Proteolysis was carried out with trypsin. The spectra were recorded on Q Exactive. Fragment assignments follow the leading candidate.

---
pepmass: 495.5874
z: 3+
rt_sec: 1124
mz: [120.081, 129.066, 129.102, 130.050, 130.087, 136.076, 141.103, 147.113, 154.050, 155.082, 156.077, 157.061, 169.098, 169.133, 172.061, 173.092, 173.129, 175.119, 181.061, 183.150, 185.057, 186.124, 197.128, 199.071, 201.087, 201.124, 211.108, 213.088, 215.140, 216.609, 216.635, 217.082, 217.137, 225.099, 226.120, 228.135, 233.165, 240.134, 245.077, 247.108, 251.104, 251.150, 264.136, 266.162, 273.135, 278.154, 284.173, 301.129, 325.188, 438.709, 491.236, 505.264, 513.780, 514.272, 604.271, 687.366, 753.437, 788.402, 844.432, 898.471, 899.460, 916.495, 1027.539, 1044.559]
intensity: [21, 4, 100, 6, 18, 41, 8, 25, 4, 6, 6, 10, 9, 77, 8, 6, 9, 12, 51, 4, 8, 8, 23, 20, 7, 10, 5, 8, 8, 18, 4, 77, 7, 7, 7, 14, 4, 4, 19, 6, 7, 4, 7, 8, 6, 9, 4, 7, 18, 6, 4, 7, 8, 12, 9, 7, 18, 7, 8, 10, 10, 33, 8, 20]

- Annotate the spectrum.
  [(147.11, "y1+"), (284.17, "y2+"), (753.44, "y6+"), (916.50, "y7+"), (1044.56, "y8+"), (245.08, "b2+"), (129.10, "y1-H2O+"), (130.09, "y1-NH3+"), (266.16, "y2-H2O+"), (1027.54, "y8-NH3+"), (513.78, "y8-H2O++"), (514.27, "y8-NH3++"), (217.08, "a2+"), (325.19, "internal PVQ"), (136.08, "immonium Y")]

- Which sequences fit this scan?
  DEPVQYAERIHK
Match probability: 99%